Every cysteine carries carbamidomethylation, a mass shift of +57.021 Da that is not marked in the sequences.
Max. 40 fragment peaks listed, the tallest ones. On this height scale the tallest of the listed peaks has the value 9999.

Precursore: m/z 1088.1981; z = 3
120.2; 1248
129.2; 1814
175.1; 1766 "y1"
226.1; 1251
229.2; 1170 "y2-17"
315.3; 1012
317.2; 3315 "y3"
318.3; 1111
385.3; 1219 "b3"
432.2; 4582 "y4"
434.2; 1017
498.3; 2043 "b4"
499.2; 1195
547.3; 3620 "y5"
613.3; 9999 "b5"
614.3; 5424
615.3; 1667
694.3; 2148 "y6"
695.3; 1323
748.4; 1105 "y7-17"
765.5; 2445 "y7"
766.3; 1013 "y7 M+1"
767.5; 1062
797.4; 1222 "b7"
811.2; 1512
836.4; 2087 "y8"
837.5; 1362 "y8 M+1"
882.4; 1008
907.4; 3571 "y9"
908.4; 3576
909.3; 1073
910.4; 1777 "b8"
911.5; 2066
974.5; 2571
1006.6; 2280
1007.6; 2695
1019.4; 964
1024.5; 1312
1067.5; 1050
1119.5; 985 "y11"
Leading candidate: RVEIDPSLLEDDKEM[+15.9949]LEDLVAAAFN[+0.9840]DAAR
Confidence in the match: secure
Molecular formula: C139H224N36O52S; Calculated mass: 3261.5711 Da; Mass error: +0.4 ppm; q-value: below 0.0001; Observed mass: 3261.572 Da

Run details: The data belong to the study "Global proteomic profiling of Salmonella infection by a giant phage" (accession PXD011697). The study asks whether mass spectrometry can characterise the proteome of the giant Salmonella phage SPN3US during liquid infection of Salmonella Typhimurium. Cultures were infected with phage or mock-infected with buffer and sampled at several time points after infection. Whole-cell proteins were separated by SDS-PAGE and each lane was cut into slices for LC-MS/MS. Recorded for this sample: organism: Salmonella enterica serovar Typhimurium; material: cells; medium: M9CA medium with glucose. Enzymatic digestion was performed using trypsin. Recorded on Orbitrap Fusion Lumos. Expect fragment mass errors of up to 0.5 m/z.